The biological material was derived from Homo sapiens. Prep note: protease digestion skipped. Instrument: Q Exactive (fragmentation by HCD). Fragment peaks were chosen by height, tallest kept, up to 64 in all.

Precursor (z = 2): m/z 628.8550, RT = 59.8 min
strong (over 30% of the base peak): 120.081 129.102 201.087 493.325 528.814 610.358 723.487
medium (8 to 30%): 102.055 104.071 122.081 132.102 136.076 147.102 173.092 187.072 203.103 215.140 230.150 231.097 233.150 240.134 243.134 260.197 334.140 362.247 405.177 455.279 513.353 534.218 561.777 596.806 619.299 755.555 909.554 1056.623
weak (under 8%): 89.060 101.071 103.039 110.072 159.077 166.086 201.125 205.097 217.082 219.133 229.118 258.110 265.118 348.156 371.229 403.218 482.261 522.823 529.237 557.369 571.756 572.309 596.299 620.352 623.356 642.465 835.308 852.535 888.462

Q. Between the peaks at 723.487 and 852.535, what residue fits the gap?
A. It works out to 129.048, which fits glutamate (E) (residue mass 129.043).

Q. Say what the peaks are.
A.
y1 132.102
y4 513.353
y6 723.487
y6^2 362.247
y7 852.535
y8 909.554
y8^2 455.279
y9 1056.623
y9^2 528.814
b2 201.087
b3 348.156
b4 405.177
b5 534.218
a2 173.092
int(GE-28) 159.077
int(GE) 187.072
int(FG) 205.097
int(EFG) 334.140
imm E 102.055
imm F 120.081

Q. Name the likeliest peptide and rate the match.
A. AEFGEPLPKRL, probability 0.99